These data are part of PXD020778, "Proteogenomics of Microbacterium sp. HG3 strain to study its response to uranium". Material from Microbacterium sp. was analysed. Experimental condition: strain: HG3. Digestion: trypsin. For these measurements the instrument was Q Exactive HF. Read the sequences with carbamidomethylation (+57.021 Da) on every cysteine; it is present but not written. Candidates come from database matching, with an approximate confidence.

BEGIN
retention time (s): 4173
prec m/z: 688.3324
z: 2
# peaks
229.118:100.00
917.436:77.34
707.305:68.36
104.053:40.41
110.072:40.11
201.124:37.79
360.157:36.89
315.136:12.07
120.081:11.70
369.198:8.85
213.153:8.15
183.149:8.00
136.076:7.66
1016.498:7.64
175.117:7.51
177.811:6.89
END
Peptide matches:
#1 DLMVPIPSCTDK (highly likely, 90%)
Formula: C58H98N14O20S2; Theoretical neutral mass: 1374.6523 Da; Precursor mass error: -1.5 ppm; Observed mass: 1374.650 Da
Fragment assignments:
104.05  M immonium
201.12  a2
229.12  b2
360.16  b3
707.31  y6
917.44  y8
1016.50  y9